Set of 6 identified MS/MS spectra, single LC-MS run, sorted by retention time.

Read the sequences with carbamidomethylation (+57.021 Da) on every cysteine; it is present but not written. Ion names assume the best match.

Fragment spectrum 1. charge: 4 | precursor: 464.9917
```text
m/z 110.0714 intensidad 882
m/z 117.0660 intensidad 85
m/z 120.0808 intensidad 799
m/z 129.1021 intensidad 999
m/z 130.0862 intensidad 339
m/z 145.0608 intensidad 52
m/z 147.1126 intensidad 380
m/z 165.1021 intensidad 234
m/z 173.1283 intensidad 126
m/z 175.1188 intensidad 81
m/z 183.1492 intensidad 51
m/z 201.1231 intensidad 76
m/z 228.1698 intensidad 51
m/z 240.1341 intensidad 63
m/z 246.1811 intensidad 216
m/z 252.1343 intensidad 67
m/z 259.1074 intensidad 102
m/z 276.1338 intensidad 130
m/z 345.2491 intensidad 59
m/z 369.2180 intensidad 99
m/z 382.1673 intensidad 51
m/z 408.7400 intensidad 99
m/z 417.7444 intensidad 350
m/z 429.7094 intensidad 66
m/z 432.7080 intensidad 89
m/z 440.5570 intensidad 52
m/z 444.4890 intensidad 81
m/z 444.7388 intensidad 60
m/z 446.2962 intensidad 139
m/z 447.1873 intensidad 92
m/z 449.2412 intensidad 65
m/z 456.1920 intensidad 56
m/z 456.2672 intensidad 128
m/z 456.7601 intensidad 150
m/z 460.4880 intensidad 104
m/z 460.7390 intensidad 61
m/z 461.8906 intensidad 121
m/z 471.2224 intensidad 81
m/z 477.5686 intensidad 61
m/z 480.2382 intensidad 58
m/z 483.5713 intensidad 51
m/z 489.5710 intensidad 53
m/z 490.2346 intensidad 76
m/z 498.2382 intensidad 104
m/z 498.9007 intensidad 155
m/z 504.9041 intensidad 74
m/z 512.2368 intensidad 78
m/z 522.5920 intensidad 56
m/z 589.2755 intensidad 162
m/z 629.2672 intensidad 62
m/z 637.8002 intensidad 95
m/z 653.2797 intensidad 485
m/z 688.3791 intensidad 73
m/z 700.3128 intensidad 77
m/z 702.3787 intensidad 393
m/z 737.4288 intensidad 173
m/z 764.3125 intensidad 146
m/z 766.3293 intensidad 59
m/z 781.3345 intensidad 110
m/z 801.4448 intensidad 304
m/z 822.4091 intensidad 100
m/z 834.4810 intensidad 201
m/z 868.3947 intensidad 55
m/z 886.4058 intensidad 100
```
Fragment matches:
ion	m/z
y1 +K	147.11
y2 +V	246.18
y3 +V	345.25
y3++	173.13
y4 +T	446.30
y7 +PGH	737.43
y7++	369.22
y8 +P	834.48
y8++	417.74
b2 +GS	145.06
b8	886.41
b9++ +H	512.24
b12++ +PPG	637.80
b13+++ +H	471.22
b14+++ +T	504.90
y1-H2O	129.10
y1-NH3	130.09
y2-H2O	228.17
y8-H2O++	408.74
b3-H2O	240.13
b8-CH4SO	822.41
b8-H2O	868.39
a2	117.07
parent-H2O++++	460.49
parent-NH3++++	460.74
internal PPG	252.13
imm. H	110.07
Candidates:
  GSIKEM[+15.9949]SHHPPGHTVVK: 0.99
Mass error: +0.7 ppm
Measured neutral mass: 1855.938 Da
Order taken from the database: G1-S2, I3-H8, P11-G12

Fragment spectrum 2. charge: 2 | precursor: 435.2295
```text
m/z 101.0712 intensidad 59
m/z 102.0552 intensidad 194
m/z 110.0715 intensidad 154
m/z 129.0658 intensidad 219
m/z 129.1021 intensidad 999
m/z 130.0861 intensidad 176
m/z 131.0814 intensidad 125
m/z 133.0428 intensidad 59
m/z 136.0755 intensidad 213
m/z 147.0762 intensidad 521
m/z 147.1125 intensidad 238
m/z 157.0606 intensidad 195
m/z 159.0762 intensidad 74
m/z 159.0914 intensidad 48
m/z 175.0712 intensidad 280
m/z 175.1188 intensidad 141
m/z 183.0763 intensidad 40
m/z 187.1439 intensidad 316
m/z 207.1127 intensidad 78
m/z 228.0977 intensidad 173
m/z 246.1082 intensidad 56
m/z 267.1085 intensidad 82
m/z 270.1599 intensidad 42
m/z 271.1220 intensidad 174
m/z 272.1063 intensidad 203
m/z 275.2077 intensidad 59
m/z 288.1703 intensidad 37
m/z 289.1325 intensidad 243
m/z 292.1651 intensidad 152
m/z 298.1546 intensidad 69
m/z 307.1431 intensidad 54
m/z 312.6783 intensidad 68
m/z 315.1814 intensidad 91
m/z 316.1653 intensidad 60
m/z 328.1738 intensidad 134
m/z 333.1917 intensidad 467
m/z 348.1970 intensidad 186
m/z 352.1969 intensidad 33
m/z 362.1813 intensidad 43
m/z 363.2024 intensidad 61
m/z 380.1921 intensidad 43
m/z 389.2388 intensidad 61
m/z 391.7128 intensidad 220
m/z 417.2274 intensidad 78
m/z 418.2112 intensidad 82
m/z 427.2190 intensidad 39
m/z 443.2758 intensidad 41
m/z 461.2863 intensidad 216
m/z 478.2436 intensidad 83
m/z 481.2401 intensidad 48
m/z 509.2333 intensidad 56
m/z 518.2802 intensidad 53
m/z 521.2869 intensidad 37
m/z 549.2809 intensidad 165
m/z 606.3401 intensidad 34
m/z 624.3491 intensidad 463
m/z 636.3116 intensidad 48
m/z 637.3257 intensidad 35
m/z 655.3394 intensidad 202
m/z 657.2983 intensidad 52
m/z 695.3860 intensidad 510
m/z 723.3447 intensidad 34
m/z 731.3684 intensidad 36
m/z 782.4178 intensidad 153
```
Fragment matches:
ion	m/z
y1 +K	147.11
y2 +W	333.19
y3 +K	461.29
y4 +Y	624.35
y4++	312.68
y5 +A	695.39
y5++	348.20
y6 +S	782.42
y6++	391.71
b2 +SS	175.07
b3 +A	246.11
b6 +YKW	723.34
y1-H2O	129.10
y1-NH3	130.09
y2-H2O	315.18
y2-NH3	316.17
y3-H2O	443.28
y4-H2O	606.34
b2-H2O	157.06
b3-H2O	228.10
a2	147.08
internal SA-CO	131.08
internal SA	159.08
internal YK	292.17
internal AYK	363.20
internal YKW	478.24
internal AYKW	549.28
imm. Y	136.08
imm. W	159.09
Candidates:
  SSAYKWK: 0.99
Mass error: +0.2 ppm
Measured neutral mass: 868.444 Da
Order taken from the database: none

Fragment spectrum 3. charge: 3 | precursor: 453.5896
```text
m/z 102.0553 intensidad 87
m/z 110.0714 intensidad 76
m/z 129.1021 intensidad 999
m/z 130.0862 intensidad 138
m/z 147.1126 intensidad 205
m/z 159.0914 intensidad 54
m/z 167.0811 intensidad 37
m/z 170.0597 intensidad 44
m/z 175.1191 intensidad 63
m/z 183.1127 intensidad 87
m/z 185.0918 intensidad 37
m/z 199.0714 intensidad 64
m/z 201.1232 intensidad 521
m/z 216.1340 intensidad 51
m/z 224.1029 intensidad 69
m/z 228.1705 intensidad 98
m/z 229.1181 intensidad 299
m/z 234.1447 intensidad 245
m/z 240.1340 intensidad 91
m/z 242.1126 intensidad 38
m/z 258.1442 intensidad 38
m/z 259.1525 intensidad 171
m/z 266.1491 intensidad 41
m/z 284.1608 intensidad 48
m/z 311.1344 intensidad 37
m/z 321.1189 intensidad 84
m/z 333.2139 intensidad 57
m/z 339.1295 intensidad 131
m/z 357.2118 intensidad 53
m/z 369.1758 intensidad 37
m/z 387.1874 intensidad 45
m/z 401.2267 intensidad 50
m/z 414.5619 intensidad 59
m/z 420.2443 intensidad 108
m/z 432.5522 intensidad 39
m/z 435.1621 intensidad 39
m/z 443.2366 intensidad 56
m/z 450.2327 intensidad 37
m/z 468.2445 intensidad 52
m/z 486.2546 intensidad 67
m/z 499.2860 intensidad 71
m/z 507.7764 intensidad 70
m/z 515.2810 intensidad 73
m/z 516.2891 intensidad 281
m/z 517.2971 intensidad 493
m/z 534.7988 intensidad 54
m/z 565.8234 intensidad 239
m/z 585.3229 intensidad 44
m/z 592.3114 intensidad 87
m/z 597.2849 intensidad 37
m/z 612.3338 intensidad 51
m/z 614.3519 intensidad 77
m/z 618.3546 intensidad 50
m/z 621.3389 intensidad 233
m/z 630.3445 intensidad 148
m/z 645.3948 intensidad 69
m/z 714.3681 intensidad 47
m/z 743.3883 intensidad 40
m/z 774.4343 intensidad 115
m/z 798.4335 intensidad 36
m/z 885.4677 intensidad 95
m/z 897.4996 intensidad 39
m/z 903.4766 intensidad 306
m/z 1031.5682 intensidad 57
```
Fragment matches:
ion	m/z
y1 +K	147.11
y2 +S	234.14
y3 +V	333.21
y4 +S	420.24
y5 +P	517.30
y5++	259.15
y6 +K	645.39
y7 +E	774.43
y8 +E	903.48
y9 +K	1031.57
y9++	516.29
y10++ +V	565.82
y11++ +E	630.34
b2 +VE	229.12
b5 +VKE	585.32
b6 +E	714.37
y1-H2O	129.10
y1-NH3	130.09
y2-H2O	216.13
y5-H2O	499.29
y8-H2O	885.47
y8-H2O++	443.24
y9-NH3++	507.78
y11-H2O++	621.34
b5-H2O++	284.16
a2	201.12
internal PS-H2O	167.08
internal PS	185.09
internal VK	228.17
internal KE-H2O	240.13
internal KE	258.14
internal EVK	357.21
internal KEE-H2O	369.18
internal KEE	387.19
internal EVKE	486.25
internal KEEK	515.28
imm. E	102.06
Candidates:
  VEVKEEKPSVSK: 0.99
Mass error: +1.2 ppm
Measured neutral mass: 1357.747 Da
Order taken from the database: none

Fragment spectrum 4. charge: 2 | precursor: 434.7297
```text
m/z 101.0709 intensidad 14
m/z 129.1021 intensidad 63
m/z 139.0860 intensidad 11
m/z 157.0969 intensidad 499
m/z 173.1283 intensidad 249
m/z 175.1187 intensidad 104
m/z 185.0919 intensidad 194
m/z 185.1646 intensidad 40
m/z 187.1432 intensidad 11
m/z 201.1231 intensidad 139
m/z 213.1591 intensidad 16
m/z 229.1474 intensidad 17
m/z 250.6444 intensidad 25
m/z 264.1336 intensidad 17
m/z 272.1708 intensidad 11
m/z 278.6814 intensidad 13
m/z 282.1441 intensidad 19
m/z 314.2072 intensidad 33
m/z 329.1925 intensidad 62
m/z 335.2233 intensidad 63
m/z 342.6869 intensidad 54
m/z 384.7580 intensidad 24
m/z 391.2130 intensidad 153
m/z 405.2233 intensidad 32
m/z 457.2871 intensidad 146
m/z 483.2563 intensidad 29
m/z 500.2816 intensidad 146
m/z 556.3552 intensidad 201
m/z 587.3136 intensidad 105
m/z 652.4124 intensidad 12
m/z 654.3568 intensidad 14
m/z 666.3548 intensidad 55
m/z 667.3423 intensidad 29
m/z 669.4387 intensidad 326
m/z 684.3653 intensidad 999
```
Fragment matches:
ion	m/z
y1 +R	175.12
y4 +PVE	500.28
y4++	250.64
y5 +S	587.31
y6 +P	684.37
y6++	342.69
y7++ +P	391.21
b2 +SP	185.09
b3 +P	282.14
y4-NH3	483.26
y6-H2O	666.35
y6-NH3	667.34
b3-H2O	264.13
a2	157.10
Candidates:
  SPPSPVER: 0.99
Mass error: -0.2 ppm
Measured neutral mass: 867.445 Da
Order taken from the database: P5-E7
Likely co-fragmented peptide: TVIVKGPR, 2+, precursor 435.28. Ions: b2 201.12, y2 272.17, b3 314.21, y3 329.19, y4 457.29, y5 556.36, y6 669.44

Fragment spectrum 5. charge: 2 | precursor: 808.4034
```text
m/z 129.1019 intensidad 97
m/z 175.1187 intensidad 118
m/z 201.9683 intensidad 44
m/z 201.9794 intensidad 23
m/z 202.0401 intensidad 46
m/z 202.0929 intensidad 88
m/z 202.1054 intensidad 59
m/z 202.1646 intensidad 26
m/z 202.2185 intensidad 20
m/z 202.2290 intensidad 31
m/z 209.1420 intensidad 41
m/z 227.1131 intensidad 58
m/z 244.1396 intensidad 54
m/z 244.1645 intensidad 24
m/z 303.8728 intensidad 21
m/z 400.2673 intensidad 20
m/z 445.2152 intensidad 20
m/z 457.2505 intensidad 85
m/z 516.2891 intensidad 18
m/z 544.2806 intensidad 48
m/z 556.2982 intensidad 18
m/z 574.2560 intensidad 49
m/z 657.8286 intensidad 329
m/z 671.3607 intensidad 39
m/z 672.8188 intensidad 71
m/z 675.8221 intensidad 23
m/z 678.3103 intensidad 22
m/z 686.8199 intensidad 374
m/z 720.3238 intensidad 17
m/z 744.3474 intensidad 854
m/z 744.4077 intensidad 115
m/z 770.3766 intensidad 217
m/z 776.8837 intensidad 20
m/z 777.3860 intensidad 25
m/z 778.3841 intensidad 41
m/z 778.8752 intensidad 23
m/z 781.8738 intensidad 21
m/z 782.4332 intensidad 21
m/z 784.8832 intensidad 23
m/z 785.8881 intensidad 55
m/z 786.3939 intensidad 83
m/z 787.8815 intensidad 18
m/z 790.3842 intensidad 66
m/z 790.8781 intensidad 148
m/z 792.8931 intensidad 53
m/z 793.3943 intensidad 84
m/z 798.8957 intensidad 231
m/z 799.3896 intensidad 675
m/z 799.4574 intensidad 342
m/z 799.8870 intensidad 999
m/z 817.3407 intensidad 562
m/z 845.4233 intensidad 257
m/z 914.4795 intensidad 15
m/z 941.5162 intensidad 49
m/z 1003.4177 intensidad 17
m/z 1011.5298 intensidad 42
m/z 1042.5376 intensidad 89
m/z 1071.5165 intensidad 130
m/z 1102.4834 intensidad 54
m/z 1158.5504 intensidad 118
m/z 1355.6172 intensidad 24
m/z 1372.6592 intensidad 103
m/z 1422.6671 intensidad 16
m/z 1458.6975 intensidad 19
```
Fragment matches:
ion	m/z
y2 +PK	244.16
y3 +R	400.27
y6 +WVN	799.46
y7 +D	914.48
y8 +Q	1042.54
b2 +SR	244.14
b5 +GSG	445.22
b6 +E	574.26
b8 +QD	817.34
b9 +W	1003.42
b10 +V	1102.48
b12++ +NR	686.82
y1-H2O	129.10
y6-NH3	782.43
b2-NH3	227.11
b12-NH3	1355.62
b12-NH3++	678.31
parent-H2O++	799.39
parent-NH3++	799.89
internal WVNR	556.30
Candidates:
  SRGSGEQDWVNRPK: 0.99
Mass error: +3.7 ppm
Measured neutral mass: 1614.792 Da
Order taken from the database: S1-R2, G3-G5, P13-K14

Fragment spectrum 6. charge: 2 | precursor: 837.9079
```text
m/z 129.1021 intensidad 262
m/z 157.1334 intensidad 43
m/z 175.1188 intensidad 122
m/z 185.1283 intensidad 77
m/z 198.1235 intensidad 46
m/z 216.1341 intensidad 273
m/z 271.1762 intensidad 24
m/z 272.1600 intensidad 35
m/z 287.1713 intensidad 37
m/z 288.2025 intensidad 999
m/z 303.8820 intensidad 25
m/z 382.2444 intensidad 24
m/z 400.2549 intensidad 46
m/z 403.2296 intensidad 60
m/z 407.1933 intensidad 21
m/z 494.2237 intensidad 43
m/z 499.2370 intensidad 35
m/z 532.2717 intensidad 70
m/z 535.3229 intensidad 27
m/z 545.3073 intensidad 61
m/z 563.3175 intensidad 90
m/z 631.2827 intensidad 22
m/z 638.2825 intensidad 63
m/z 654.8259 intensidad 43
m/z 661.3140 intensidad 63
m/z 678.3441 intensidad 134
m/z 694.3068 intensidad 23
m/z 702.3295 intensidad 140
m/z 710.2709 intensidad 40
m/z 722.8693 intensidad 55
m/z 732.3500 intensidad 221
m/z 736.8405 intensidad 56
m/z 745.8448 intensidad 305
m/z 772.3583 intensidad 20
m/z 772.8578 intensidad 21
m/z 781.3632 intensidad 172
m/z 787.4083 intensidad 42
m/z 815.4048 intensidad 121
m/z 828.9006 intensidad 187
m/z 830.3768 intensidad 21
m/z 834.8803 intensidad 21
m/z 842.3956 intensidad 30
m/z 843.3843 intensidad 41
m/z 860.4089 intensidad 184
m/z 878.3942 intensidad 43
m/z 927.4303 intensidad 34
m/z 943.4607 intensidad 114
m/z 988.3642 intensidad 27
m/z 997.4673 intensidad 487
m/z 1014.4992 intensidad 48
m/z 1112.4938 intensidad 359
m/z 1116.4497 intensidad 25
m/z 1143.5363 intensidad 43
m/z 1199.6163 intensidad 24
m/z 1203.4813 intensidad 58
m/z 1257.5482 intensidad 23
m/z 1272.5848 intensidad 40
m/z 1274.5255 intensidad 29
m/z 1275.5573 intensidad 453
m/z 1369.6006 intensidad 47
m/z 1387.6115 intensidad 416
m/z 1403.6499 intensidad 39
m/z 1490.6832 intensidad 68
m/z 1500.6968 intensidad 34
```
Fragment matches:
ion	m/z
y1 +R	175.12
y2 +L	288.20
y3 +D	403.23
y4 +E	532.27
y5 +E	661.31
y6 +A	732.35
y7 +Q	860.41
y8 +H	997.47
y8++	499.24
y9 +D	1112.49
y10 +Y	1275.56
y10++	638.28
y11 +K	1403.65
y11++	702.33
y12 +S	1490.68
y12++	745.84
y13++ +A	781.36
b2 +IA	185.13
b3 +S	272.16
b4 +K	400.25
b5 +Y	563.32
b6 +D	678.34
b7 +H	815.40
b8 +Q	943.46
b9 +A	1014.50
b10 +E	1143.54
b11 +E	1272.58
b12 +D	1387.61
b12++	694.31
b13 +L	1500.70
y2-NH3	271.18
y7-H2O	842.40
y7-NH3	843.38
y10-H2O	1257.55
y12-H2O++	736.84
y13-H2O++	772.36
y13-NH3++	772.86
b4-H2O	382.24
b5-H2O	545.31
b12-H2O	1369.60
a2	157.13
a5	535.32
a7	787.41
parent-H2O++	828.90
internal SK-H2O	198.12
internal SK	216.13
internal ASK	287.17
internal KYD	407.19
internal SKYD	494.22
Candidates:
  IASKYDHQAEEDLR: 0.99
Mass error: +0.2 ppm
Measured neutral mass: 1673.801 Da
Order taken from the database: none

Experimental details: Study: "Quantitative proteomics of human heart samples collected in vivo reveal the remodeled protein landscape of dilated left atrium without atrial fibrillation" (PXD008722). The material is from Homo sapiens. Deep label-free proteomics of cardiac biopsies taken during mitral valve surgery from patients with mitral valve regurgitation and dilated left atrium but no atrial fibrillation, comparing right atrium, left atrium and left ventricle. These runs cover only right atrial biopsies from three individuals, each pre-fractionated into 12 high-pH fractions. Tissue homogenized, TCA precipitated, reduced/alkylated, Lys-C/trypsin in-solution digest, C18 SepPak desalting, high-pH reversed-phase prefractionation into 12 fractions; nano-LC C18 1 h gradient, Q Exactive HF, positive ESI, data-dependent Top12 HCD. Conditions of this sample: material: right atrium biopsy; clinical group: mitral valve regurgitation; fraction: 9. The protein sample was treated with trypsin for digestion. Fragmentation method: HCD.